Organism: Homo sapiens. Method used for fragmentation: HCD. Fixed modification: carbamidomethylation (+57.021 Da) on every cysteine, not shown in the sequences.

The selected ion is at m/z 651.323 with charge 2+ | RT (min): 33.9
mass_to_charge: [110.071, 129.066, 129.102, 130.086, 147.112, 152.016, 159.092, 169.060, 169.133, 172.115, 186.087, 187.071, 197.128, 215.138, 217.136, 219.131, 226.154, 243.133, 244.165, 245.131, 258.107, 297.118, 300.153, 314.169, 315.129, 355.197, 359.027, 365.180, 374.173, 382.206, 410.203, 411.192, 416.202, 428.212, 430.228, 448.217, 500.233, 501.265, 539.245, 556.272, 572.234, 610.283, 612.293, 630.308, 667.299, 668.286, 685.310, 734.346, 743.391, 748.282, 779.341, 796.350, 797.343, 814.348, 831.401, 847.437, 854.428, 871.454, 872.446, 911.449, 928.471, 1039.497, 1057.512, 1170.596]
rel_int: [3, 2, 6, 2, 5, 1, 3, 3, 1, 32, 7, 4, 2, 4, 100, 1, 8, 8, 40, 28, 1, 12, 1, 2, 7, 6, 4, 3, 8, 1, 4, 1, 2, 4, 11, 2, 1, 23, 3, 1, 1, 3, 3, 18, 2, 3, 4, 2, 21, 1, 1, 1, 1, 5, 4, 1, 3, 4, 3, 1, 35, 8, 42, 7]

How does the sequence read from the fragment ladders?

The precursor has m/z 651.323 and charge 2+, which gives a neutral mass of 1300.631 Da.

y ions: C-terminus first, starting mass water plus a proton (19.018):
y1 147.112: +128.094 = K
y2 244.165: +97.053 = P
y 430.228: +186.063 = a gap that may be W, or A + D, or E + G (this step gives no order)
y 501.265: +71.037 = A
y 630.308: +129.043 = E
y 743.391: +113.083 = L/I
y 871.454: +128.063 = Q
y 928.471: +57.017 = G
y 1057.512: +129.041 = E
y 1170.596: +113.084 = L/I
MH+ minus the last y ion: 131.04 = M

b series, N-terminal residue first, counted from a proton (1.007):
b2 245.131: +244.124 = a gap that may be F + P, or L/I + M (this step gives no order)
b3 374.173: +129.042 = E

The steps fix MLEGQLEA(186.063 Da)PK, where a mass stands for residues that they leave open. L is written for L/I.

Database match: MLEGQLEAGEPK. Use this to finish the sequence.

186.063 Da is GE, whose residues add up to 186.064.
The peptide's calculated mass is 1300.633 Da.

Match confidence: 0.99
Fragment matches: 129.07 = int. AG, 129.10 = y1-H2O, 130.09 = y1-NH3, 147.11 = y1, 169.06 = int. EG-H2O, 186.09 = int. GQ, 187.07 = int. EG, 215.14 = int. LE-CO, 217.14 = a2, 226.15 = y2-H2O, 243.13 = int. LE, 244.17 = y2, 245.13 = b2, 258.11 = int. EAG, 297.12 = int. EGQ-H2O, 300.15 = int. LEG, 314.17 = int. LEA, 315.13 = int. EGQ, 355.20 = y3-H2O, 374.17 = b3, 428.21 = int. LEGQ, 430.23 = y4, 501.27 = y5, 612.29 = y6-H2O, 630.31 = y6, 743.39 = y7, 854.43 = y8-NH3, 871.45 = y8, 911.45 = y9-NH3, 928.47 = y9, 1039.50 = y10-H2O, 1057.51 = y10, 1170.60 = y11